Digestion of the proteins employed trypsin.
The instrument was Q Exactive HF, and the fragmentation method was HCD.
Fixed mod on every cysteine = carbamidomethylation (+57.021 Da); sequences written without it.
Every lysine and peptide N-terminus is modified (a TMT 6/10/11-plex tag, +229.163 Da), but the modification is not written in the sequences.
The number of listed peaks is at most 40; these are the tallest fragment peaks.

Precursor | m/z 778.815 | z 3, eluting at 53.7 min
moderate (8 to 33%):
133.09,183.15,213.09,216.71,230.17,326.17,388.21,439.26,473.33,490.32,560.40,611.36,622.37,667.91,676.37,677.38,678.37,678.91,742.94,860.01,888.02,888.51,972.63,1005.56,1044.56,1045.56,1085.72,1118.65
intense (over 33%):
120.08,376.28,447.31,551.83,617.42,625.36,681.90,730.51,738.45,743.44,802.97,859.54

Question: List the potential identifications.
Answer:
1) KNICQFLIEIGLAK	99%

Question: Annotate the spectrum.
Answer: {"y1": 376.28, "y2": 447.31, "y3": 560.40, "y4": 617.42, "y5": 730.51, "y6": 859.54, "y7": 972.63, "y8": 1085.72, "b5^2": 551.83, "b6^2": 625.36, "b7^2": 681.90, "b8^2": 738.45, "b9^2": 802.97, "b11^2": 888.02, "imm(F)": 120.08, "intact tag": 230.17}

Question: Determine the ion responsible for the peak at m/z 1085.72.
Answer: m/z 1085.72, ion y8, the last 8 residues (LIEIGLAK), charge 1+.

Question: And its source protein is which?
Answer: Eukaryotic translation initiation factor 1 (Eif1, A0ABK0KVZ2), residues 170 to 183.

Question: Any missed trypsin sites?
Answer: missed=1; after K1.

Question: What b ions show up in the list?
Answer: b5, b6, b7, b8, b9 and b11.